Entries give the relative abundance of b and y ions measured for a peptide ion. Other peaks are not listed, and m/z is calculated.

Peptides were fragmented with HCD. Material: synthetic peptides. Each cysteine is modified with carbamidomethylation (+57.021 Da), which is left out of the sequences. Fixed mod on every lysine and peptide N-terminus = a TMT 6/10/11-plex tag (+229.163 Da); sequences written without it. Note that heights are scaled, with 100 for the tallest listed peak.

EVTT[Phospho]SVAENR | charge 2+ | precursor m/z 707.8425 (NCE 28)
175.1190 (36) (y1)
289.1619 (100) (y2)
359.2128 (41) (b1)
418.2045 (14) (y3)
458.2812 (40) (b2)
489.2416 (50) (y4)
559.3289 (16) (b3)
588.3100 (11) (y5)
675.3420 (96) (y6)
926.4434 (15) (b6)
997.4805 (9) (b7)
1126.5231 (17) (b8)

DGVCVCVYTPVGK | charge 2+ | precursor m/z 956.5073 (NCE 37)
345.1971 (20) (b1)
376.2757 (14) (y1)
402.2186 (20) (b2)
433.2972 (42) (y2)
501.2870 (29) (b3)
532.3656 (4) (y3)
629.4184 (100) (y4)
661.3177 (41) (b4)
730.4661 (28) (y5)
760.3861 (25) (b5)
893.5294 (21) (y6)
920.4167 (43) (b6)
1019.4852 (28) (b7)
1152.6284 (12) (y8)
1182.5485 (23) (b8)
1251.6969 (4) (y9)
1283.5962 (17) (b9)
1411.7275 (6) (y10)
1479.7173 (3) (b11)
1567.8174 (2) (y12)

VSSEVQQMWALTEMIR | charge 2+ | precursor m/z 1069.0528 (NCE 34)
175.1190 (59) (y1)
288.2030 (7) (y2)
329.2386 (100) (b1)
416.2707 (43) (b2)
419.2435 (40) (y3)
503.3027 (22) (b3)
548.2861 (15) (y4)
632.3453 (92) (b4)
649.3338 (12) (y5)
731.4137 (73) (b5)
762.4178 (25) (y6)
833.4550 (37) (y7)
859.4723 (43) (b6)
987.5308 (49) (b7)
1019.5342 (31) (y8)
1118.5713 (46) (b8)
1150.5747 (24) (y9)
1278.6333 (25) (y10)
1304.6506 (13) (b9)
1375.6877 (12) (b10)
1406.6919 (24) (y11)
1505.7604 (13) (y12)

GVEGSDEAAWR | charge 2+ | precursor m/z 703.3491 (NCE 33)
175.1190 (100) (y1)
287.1917 (16) (b1)
361.1983 (8) (y2)
386.2601 (15) (b2)
503.2725 (34) (y4)
515.3027 (18) (b3)
572.3242 (3) (b4)
632.3151 (75) (y5)
659.3562 (4) (b5)
774.3831 (62) (b6)
891.3955 (30) (y8)
903.4257 (34) (b7)
974.4628 (34) (b8)
1020.4381 (14) (y9)
1045.4999 (52) (b9)
1119.5065 (8) (y10)
1231.5792 (16) (b10)

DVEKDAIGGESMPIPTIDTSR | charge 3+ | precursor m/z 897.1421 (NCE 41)
175.1190 (26) (y1)
262.1510 (9) (y2)
345.1971 (37) (b1)
363.1987 (65) (y3)
395.2087 (4) (y7^2)
444.2656 (9) (b2)
465.7867 (4) (b4^2)
478.2256 (9) (y4)
523.3001 (100) (b5^2)
558.8187 (41) (b6^2)
573.3082 (15) (b3)
591.3097 (6) (y5)
615.3607 (15) (b7^2)
643.8715 (11) (b8^2)
672.3822 (15) (b9^2)
692.3574 (6) (y6)
736.9035 (31) (b10^2)
780.4195 (36) (b11^2)
789.4101 (51) (y7)
845.9398 (9) (b12^2)
902.4942 (5) (y8)
999.5469 (25) (y9)
1045.5930 (13) (b5)
1130.5874 (4) (y10)
1217.6195 (8) (y11)
1403.6835 (3) (y13)
1460.7050 (7) (y14)

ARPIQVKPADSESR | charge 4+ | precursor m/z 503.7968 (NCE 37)
175.1190 (30) (y1)
229.1579 (13) (b2^2)
262.1510 (87) (y2)
301.2073 (4) (b1)
381.1748 (7) (y7^2)
398.2556 (11) (b5^2)
417.9482 (15) (b7^3)
447.7898 (4) (b6^2)
457.3084 (7) (b2)
473.9782 (4) (b9^3)
478.2256 (48) (y4)
512.3205 (100) (b10^3)
541.3312 (22) (b11^3)
559.8038 (22) (y8^2)
584.3454 (78) (b12^3)
593.2526 (7) (y5)
609.3380 (20) (y9^2)
613.3561 (17) (b13^3)
626.4187 (4) (b7^2)
664.2897 (7) (y6)
673.3673 (17) (y10^2)
729.9093 (4) (y11^2)
761.3424 (43) (y7)
778.4357 (15) (y12^2)
795.5038 (4) (b5)
894.5723 (4) (b6)

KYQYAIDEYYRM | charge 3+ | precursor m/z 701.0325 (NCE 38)
150.0583 (6) (y1)
294.2177 (27) (b1^2)
306.1594 (7) (y2)
375.7494 (20) (b2^2)
439.7787 (83) (b3^2)
469.2228 (7) (y3)
521.3103 (59) (b4^2)
556.8289 (73) (b5^2)
587.4281 (19) (b1)
612.2737 (4) (y9^2)
613.3709 (24) (b6^2)
632.2861 (26) (y4)
670.8843 (100) (b7^2)
735.4056 (71) (b8^2)
750.4915 (4) (b2)
761.3287 (61) (y5)
816.9373 (18) (b9^2)
876.3557 (19) (y6)
878.5500 (7) (b3)
898.4690 (9) (b10^2)
989.4397 (16) (y7)
1060.4768 (19) (y8)
1223.5402 (10) (y9)
1351.5988 (4) (y10)
1514.6620 (5) (y11)